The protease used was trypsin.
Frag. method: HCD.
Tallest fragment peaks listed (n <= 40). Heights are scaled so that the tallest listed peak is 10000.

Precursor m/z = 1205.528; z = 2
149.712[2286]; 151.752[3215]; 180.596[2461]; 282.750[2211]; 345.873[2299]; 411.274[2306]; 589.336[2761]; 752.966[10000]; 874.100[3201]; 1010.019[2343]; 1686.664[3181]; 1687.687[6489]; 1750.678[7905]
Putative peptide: VFTGLAAPSLDTTGC[+57.0215]C[+57.0215]NHVDGM[+15.9949]A
Certainty: low, 60%
Interpreted peaks:
1750.678 y16
589.336 b6